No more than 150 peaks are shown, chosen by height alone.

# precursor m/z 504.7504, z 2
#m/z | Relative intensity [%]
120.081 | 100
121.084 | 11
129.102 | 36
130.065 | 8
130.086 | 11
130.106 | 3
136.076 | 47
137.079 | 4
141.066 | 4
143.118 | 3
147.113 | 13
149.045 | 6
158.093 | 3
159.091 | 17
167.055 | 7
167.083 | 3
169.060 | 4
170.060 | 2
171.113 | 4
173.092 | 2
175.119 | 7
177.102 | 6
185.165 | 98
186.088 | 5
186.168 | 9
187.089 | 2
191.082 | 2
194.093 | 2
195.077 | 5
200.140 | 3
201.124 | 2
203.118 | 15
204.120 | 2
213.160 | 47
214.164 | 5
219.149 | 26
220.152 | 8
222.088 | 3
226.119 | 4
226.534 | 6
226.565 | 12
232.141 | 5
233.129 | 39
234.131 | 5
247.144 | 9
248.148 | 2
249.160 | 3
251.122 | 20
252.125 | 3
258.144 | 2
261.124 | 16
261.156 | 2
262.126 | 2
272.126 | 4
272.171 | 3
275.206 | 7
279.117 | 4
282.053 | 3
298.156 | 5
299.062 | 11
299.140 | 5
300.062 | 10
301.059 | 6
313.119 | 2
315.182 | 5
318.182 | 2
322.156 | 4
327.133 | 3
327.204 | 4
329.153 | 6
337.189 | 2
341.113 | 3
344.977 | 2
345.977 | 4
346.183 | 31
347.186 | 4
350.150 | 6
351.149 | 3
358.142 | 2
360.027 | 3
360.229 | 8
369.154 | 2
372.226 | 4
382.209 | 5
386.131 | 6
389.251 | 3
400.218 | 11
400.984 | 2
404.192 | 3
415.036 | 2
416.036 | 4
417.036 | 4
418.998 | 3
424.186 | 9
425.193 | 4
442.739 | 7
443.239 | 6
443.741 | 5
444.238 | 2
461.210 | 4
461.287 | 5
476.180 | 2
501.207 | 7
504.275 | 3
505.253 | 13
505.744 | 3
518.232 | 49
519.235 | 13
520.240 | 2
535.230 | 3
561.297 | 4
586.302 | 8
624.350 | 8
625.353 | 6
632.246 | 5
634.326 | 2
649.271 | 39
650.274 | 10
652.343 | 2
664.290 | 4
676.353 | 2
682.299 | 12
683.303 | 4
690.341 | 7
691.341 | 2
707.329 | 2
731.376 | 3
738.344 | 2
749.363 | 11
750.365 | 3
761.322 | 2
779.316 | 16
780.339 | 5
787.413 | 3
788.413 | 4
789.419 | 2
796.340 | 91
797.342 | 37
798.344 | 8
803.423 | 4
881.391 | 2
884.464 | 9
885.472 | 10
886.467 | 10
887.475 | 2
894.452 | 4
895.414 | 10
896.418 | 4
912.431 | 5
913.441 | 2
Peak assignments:
y(3)+ +GRN 346.183
y(4)+ +D 461.210
y(5)+ +G 518.232
y(6)+ +M 649.271
y(7)+ +F 796.340
y(8)+ +V 895.414
b(2)+ +LV 213.160
b(3)+ +F 360.229
y(3)-NH3+ 329.153
y(5)-NH3+ 501.207
y(6)-NH3+ 632.246
y(7)-NH3+ 779.316
a(2)+ 185.165
internal VF-CO 219.149
internal VF 247.144
internal FM-CO 251.122
internal FM 279.117
immonium F 120.081
immonium F 13C 121.084
a(2)+ 13C 186.168
b(2)+ 13C 214.164
internal VF-CO 13C 220.152
internal VF 13C 248.148
internal FM-CO 13C 252.125
y(3)+ 13C 347.186
y(5)+ 13C 519.235
y(5)+ 13C2 520.240
y(6)+ 13C 650.274
y(7)+ 13C 797.342
y(7)+ 13C2 798.344
y(8)+ 13C 896.418
Possible identities:
* LVFMGDGRN [high]
Elemental formula: C43H69N13O13S; Theoretical neutral mass: 1007.4859 Da; Mass error: +0.4 ppm; Share of listed intensity explained: 50%; Backbone bonds with an ion: 6 of 8; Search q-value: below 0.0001; Protein's organism: Fervidobacterium pennivorans; Precursor neutral mass: 1007.486 Da

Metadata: Taxon: Fervidobacterium pennivorans DSM 9078. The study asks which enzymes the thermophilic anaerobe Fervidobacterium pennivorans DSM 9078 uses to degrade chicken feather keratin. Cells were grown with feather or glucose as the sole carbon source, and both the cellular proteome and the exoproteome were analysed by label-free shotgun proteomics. Experimental condition: strain: DSM 9078; genome: CP003260. The proteins had been digested by trypsin. Run on Orbitrap Exploris 480.